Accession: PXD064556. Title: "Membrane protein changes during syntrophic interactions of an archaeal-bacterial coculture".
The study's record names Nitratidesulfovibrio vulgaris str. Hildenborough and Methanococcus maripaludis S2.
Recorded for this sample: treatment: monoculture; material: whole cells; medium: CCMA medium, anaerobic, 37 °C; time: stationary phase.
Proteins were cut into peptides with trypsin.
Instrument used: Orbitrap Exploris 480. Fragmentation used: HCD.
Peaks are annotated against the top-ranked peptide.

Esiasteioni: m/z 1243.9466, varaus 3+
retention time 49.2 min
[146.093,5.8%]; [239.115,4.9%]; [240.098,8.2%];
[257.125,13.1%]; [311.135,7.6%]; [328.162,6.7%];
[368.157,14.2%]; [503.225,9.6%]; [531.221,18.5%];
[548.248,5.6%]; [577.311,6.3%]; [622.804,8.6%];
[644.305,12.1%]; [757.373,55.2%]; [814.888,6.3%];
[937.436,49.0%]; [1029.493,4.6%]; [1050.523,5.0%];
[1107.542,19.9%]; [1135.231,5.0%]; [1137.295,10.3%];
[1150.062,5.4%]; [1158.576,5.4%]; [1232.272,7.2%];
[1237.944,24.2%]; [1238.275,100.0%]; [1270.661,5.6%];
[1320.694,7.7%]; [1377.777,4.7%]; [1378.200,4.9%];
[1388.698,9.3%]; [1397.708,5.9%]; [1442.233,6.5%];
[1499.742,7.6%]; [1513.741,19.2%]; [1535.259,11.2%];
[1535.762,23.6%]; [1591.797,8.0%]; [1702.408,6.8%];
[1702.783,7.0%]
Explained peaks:
239.115	b(2)-H2O
240.098	b(2)-NH3
257.125	b(2)
311.135	b(3)-NH3
328.162	b(3)
368.157	b(4)-NH3
531.221	b(5)-NH3
548.248	b(5)
577.311	internal PATHGI
622.804	y(10)²⁺
644.305	b(6)-NH3
757.373	y(13)²⁺
814.888	y(14)²⁺
937.436	y(7)
1050.523	y(8)
1107.542	y(9)
1150.062	y(20)²⁺
1158.576	y(31)³⁺
1237.944	prec-H2O³⁺
1238.275	prec-NH3³⁺
1270.661	y(22)²⁺
1388.698	b(26)-NH3²⁺
1442.233	y(25)²⁺
1499.742	y(26)²⁺
1513.741	y(13)
1535.259	y(27)²⁺
1535.762	y(27)²⁺ isotope
1591.797	y(28)²⁺
Possible peptides:
1. QQAGYLADEDVLKIESVLEDPATHGIPSWMFNR (probable)
Calculated monoisotopic mass: 3728.8145 Da
Precursor mass error: +0.9 ppm
Cleavages seen: 14 of 32
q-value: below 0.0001
Protein: Small ribosomal subunit protein uS13 (rps13, Q6LXN1)
Position in protein: 51-83
Protein's organism: Methanococcus maripaludis
Precursor neutral mass: 3728.818 Da
Order taken from the database: G4-Y5, E9-V11, L12-K13, I14-E19, P21-T23, P27-R33